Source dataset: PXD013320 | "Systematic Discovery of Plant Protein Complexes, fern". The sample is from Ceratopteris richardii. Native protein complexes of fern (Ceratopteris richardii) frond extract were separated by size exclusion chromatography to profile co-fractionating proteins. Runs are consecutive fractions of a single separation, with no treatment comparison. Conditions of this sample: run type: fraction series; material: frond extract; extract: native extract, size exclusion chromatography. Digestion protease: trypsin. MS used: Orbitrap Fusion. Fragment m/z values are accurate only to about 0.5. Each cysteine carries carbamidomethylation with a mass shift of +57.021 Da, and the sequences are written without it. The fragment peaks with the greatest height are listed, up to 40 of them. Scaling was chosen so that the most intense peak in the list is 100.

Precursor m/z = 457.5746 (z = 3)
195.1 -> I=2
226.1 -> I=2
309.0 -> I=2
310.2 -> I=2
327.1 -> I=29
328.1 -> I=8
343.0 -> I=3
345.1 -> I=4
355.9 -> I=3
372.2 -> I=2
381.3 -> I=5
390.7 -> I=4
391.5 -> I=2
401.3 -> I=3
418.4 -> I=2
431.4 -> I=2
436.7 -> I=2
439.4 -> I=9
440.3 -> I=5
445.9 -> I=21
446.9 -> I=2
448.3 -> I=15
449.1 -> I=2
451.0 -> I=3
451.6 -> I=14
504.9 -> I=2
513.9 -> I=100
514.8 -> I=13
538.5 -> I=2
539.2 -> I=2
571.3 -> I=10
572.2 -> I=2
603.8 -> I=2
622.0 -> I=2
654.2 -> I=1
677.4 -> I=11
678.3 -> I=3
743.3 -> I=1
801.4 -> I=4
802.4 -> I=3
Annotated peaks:
327.1 → b3-H2O
343.0 → y9^3+
345.1 → b3
381.3 → y10^3+
401.3 → y7^2+
451.6 → precursor-H2O^3+
513.9 → y9^2+
571.3 → y10^2+
622.0 → y11^2+
801.4 → y7
Putative IDs:
* QTDPKPNAQIMK - 0.90
Formula: C58H99N17O19S
Mass error: -0.3 ppm
Explained intensity: 58%
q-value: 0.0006
Protein's organism: Ceratopteris richardii